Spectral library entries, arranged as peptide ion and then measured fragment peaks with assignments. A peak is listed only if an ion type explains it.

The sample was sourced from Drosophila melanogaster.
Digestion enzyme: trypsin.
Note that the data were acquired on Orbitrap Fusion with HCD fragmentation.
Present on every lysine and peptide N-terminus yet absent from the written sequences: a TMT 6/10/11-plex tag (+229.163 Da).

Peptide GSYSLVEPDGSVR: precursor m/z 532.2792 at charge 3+
(624.319, 999) b4
(630.320, 828) y6
(737.403, 771) b5
(418.241, 639) y4
(606.308, 400) b4-H2O
(709.408, 319) a5
(230.170, 285) cleaved tag
(537.287, 218) b3
(759.363, 213) y7
(175.119, 179) y1
(596.324, 159) a4
(836.472, 150) b6
(315.664, 124) y6²⁺
(719.393, 119) b5-H2O
(741.352, 106) y7-H2O
(374.223, 91) b2
(509.292, 83) a3
(858.432, 83) y8
(613.293, 51) y6-NH3
(965.514, 49) b7
(357.140, 44) internal-PDGS
(808.477, 40) a6
(257.161, 37) y2-NH3
(516.241, 37) y5-NH3
(274.187, 36) y2
(213.087, 36) internal-PD
(515.257, 34) y5-H2O
(270.108, 34) internal-PDG
(201.123, 33) internal-SL
(401.214, 33) y4-NH3
(158.092, 32) y1-NH3
(361.219, 32) y3
(229.118, 31) internal-VE
Confidence: very strong

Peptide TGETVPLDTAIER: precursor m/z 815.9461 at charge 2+
(589.329, 999) y5
(717.397, 806) b5
(230.170, 755) cleaved tag
(618.328, 552) b4
(175.119, 442) y1
(914.493, 413) y8
(517.281, 309) b3
(689.402, 267) a5
(326.170, 251) internal-PLD
(1042.560, 250) b8
(331.217, 162) b1
(1114.608, 153) y10
(1300.672, 135) y12
(489.286, 128) a3
(303.222, 122) a1
(498.255, 112) internal-PLDTA
(699.386, 97) b5-H2O
(1013.561, 91) y9
(806.938, 89) parent-H2O²⁺
(287.134, 86) y2-NH3
(488.282, 80) y4
(600.318, 77) b4-H2O
(427.217, 76) internal-ETVP
(1214.644, 71) b10
(388.238, 70) b2
(927.533, 65) b7
(158.092, 55) y1-NH3
(611.339, 52) internal-PLDTAI
(304.161, 51) y2
(704.356, 50) y6
(897.468, 49) y8-NH3
(183.149, 46) internal-PL-CO
(211.144, 43) internal-PL
(1143.607, 41) b9
(243.133, 41) internal-IE
(417.245, 38) y3
(400.218, 35) y3-NH3
Confidence: very strong